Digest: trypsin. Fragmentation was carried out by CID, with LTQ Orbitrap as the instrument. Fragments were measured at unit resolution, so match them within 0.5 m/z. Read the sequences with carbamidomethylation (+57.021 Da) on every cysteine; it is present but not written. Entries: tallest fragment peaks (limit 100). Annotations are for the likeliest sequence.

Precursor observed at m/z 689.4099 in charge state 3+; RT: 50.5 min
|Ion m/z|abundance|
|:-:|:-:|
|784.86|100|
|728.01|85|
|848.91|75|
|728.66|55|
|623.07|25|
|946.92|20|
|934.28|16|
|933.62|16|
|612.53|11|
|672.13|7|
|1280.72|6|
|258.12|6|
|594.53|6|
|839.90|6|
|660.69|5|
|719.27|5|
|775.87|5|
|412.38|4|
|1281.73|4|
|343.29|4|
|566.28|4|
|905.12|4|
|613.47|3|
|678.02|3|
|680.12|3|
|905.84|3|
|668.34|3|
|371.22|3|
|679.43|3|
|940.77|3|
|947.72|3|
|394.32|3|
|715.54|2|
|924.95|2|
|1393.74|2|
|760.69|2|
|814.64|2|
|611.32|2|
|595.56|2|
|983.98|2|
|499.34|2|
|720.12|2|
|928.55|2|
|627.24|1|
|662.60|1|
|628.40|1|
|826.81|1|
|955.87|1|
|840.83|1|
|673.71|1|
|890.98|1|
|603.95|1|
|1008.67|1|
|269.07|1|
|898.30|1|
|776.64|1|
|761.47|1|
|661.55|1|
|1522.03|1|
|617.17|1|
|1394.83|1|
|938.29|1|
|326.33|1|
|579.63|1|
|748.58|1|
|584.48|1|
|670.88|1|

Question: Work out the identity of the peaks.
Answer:
ion	m/z
b3	258.12
a4	343.29
b4	371.22
y15^3	566.28
b6-H2O	594.53
b6-H2O+i	595.56
b6	612.53
b6+i	613.47
y11^2	623.07
y18^3	660.69
y12^2	679.43
y13^2	728.01
y14^2	784.86
y15^2	848.91
y16^2	905.12
y17^2	933.62
b18^2	946.92
b10	1008.67

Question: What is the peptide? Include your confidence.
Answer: SLGLKLPLSVINVSAQRDR
Chance of being right: 0.99

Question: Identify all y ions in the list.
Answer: y11, y12, y13, y14, y15, y16, y17 and y18.

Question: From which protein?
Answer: Small ribosomal subunit protein eS17B (RPS17B, P14127), residues 112 to 130; it is shared, with other genes numbering 1.

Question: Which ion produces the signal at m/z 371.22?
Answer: The peak at m/z 371.22 belongs to b4, i.e. the first 4 residues (SLGL), charge 1+.